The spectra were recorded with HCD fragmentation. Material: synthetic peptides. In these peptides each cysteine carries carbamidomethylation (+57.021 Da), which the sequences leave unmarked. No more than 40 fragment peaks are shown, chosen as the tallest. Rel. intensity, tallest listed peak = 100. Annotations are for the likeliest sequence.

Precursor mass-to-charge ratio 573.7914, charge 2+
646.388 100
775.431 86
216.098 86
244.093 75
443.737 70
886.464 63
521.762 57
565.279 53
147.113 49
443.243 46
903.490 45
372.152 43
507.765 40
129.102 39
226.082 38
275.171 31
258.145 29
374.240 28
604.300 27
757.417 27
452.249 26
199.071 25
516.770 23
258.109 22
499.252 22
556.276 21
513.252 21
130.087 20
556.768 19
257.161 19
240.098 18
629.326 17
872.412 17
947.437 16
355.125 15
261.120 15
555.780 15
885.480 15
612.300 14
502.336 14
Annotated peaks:
ion	m/z
y1-H2O+	129.102
y1-NH3+	130.087
y1+	147.113
a2+	216.098
b2-H2O+	226.082
internal-EQ-H2O	240.098
b2+	244.093
y2-H2O+	257.161
internal-EQ	258.109
y2-NH3+	258.145
y2+	275.171
b3-NH3+	355.125
b3+	372.152
y3+	374.240
y8-H2O++	443.243
y8-NH3++	443.737
y8++	452.249
y4+	502.336
y9-H2O++	507.765
y9++	516.770
precursor-NH3++	565.279
y6+	646.388
y7-H2O+	757.417
y7+	775.431
b8+	872.412
y8-H2O+	885.480
y8-NH3+	886.464
y8+	903.490
Potential peptides:
#1 NEQEGSKVQK (prob. 99%)
Theoretical neutral mass: 1145.5677 Da
Precursor error: +0.5 ppm
Matched intensity: 81%
Backbone bonds with an ion: 8 of 9
Order taken from the database: G5-S6